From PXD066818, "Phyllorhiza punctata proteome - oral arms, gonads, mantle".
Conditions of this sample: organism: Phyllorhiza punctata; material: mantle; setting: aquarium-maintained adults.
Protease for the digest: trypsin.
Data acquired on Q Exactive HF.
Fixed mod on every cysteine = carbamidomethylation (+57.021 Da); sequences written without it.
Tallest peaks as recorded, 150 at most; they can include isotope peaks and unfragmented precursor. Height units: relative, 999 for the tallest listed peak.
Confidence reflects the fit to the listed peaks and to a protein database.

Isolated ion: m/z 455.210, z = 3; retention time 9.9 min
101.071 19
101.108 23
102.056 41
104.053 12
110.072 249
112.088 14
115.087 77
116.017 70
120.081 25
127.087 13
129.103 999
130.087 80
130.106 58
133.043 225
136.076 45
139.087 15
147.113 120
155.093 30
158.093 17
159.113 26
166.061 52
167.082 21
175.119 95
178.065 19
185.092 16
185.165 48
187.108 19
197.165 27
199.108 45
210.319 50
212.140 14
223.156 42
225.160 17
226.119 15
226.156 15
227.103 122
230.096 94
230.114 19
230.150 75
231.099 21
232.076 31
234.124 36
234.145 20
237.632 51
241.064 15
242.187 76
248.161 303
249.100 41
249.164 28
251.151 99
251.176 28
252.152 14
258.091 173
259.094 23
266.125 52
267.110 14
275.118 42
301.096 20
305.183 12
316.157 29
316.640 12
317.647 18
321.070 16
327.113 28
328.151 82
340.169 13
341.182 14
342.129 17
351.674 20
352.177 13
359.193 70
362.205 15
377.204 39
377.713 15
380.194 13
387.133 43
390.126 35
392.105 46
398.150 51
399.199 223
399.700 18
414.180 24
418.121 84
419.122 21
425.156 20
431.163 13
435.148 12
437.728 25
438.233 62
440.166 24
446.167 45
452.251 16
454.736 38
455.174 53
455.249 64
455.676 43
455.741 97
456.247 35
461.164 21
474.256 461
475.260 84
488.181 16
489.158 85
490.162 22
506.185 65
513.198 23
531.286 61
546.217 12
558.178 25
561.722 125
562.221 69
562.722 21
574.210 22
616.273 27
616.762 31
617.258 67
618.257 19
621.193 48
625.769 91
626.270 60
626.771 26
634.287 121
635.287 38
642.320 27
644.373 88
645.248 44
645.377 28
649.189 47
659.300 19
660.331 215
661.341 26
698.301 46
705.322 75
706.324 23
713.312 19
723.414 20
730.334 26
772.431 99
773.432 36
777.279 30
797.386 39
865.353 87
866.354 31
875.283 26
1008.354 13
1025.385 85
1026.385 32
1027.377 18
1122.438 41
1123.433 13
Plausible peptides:
- LKPCCACPETK (confident, 99%)
Calculated mass: 1362.6094 Da
Share of listed intensity explained: 53%
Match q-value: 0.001
Annotated peaks: 129.10 = y1-H2O; 474.26 = y4; 248.16 = y2; 133.04 = immonium C(cam); 561.72 = y9 2+; 634.29 = y5; 147.11 = y1; 625.77 = y10 2+; 865.35 = y7; 1025.39 = y8; 489.16 = internal PCCA; 475.26 = y4 iso1; 418.12 = internal PCC; 328.15 = internal PET; 130.09 = y1-NH3; 242.19 = b2; 230.15 = y2-H2O; 705.32 = y6; 359.19 = y3-H2O; 562.22 = y9 2+ iso1; 617.26 = y5-NH3; 626.27 = y10 2+ iso1; 130.11 = y1-H2O iso1; 237.63 = y4 2+; 649.19 = internal PCCAC; 392.11 = internal CCA; 387.13 = internal CPE; 102.06 = immonium E; 1122.44 = y9; 377.20 = y3; 635.29 = y5 iso1; 456.25 = y4-H2O; 1026.39 = y8 iso1; 616.76 = y10-H2O 2+; 866.35 = y7 iso1; 249.16 = y2 iso1; 616.27 = y5-H2O; 626.77 = y10 2+ iso2; 730.33 = b6; 513.20 = y8 2+; 706.32 = y6 iso1; 101.11 = immonium K; 490.16 = internal PCCA iso1; 562.72 = y9 2+ iso2; 419.12 = internal PCC iso1; 659.30 = b5; 713.31 = b6-NH3; 618.26 = y5-NH3 iso1; 317.65 = y5 2+; 225.16 = b2-NH3; 488.18 = internal CPET; 1008.35 = y8-NH3; 1123.43 = y9 iso1; 546.22 = internal KPCC